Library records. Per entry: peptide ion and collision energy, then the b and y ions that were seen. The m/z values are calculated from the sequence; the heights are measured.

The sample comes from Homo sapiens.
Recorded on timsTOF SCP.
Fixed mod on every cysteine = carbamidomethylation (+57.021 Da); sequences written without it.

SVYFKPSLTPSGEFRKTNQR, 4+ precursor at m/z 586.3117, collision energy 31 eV
[1264.657,12] b12
[1078.566,18] y18^2
[1023.551,8] b9
[949.533,11] y7
[923.500,20] y16^2
[922.503,18] b8
[859.453,33] y15^2
[810.926,33] y14^2
[809.419,18] b7
[802.464,15] y6
[767.410,22] y13^2
[722.387,13] b6
[710.868,52] y12^2
[660.344,100] y11^2
[646.363,30] y5
[625.334,31] b5
[611.818,66] y10^2
[604.322,37] b11^2
[568.302,62] y9^2
[560.805,24] b10^2
[518.268,16] y4
[497.239,7] b4
[475.270,28] y7^2
[350.171,27] b3
[303.178,27] y2

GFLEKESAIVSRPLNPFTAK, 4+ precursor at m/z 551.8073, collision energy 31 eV
[887.499,11] y8
[879.499,69] y16^2
[815.452,27] y15^2
[791.393,43] b7
[790.446,92] y7
[764.430,36] b14^2
[750.930,68] y14^2
[707.414,53] y13^2
[704.361,32] b6
[677.362,37] y6
[671.896,100] y12^2
[615.354,58] y11^2
[575.319,25] b5
[565.819,83] y10^2
[563.319,52] y5
[522.303,66] y9^2
[466.266,58] y4
[447.224,52] b4
[318.181,54] b3
[282.163,78] y5^2
[205.097,75] b2

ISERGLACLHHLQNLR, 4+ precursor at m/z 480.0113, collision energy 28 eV
[1137.583,21] b10
[917.506,43] y7
[887.440,56] b8
[780.448,41] y6
[727.410,7] b7
[687.875,37] y11^2
[656.373,37] b6
[643.389,28] y5
[637.825,46] b11^2
[631.333,41] y10^2
[595.814,40] y9^2
[569.295,60] b10^2
[543.289,42] b5
[530.305,48] y4
[486.267,52] b4
[459.257,76] y7^2
[402.246,38] y3
[390.727,100] y6^2
[288.203,49] y2

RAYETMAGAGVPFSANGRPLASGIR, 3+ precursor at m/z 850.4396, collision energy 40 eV
[1107.525,49] b11
[1008.457,100] b10
[951.435,51] b9
[880.398,55] b8
[823.377,22] b7
[713.430,42] y7
[621.299,11] b5
[520.251,69] b4
[504.732,71] b10^2
[503.294,89] y5
[288.203,64] y2

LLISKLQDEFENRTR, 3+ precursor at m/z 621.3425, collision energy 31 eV
[951.464,69] y7
[911.556,60] b8
[874.968,37] y14^2
[818.426,43] y13^2
[761.884,46] y12^2
[718.368,65] y11^2
[654.321,71] y10^2
[597.779,65] y9^2
[555.386,48] b5
[476.236,80] y7^2
[427.292,76] b4
[411.714,100] y6^2
[276.167,44] y2
[227.175,25] b2

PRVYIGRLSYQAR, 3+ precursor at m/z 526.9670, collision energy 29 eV
[737.394,14] y6
[686.398,49] b6
[667.372,62] b11^2
[663.370,100] y11^2
[629.377,27] b5
[624.310,36] y5
[613.836,42] y10^2
[603.343,69] b10^2
[537.278,81] y4
[521.811,59] b9^2
[516.293,47] b4
[475.762,38] y8^2
[353.230,39] b3
[246.156,55] y2

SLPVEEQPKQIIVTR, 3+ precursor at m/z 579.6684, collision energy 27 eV
[1082.668,40] y9
[954.609,56] y8
[781.943,73] b14^2
[768.941,85] y13^2
[729.462,54] y6
[720.414,91] y12^2
[670.880,90] y11^2
[601.403,11] y5
[488.319,69] y4
[375.235,100] y3
[298.176,48] b3

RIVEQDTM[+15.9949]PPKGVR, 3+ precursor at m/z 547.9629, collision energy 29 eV
[989.472,33] b8
[842.437,36] b7
[741.389,30] b6
[653.409,77] y6
[626.362,55] b5
[556.357,68] y5
[508.763,41] y9^2
[498.303,41] b4
[495.240,24] b8^2
[459.304,17] y4
[421.722,36] b7^2
[400.726,57] y7^2
[371.198,35] b6^2
[369.261,100] b3
[331.209,46] y3
[327.208,57] y6^2
[313.685,35] b5^2
[278.682,30] y5^2
[270.192,34] b2
[249.655,5] b4^2

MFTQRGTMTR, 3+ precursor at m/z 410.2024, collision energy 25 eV
[822.393,30] b7
[565.276,100] y5
[549.280,55] y9^2
[508.255,64] y4
[475.745,54] y8^2
[425.222,42] y7^2
[361.192,49] y6^2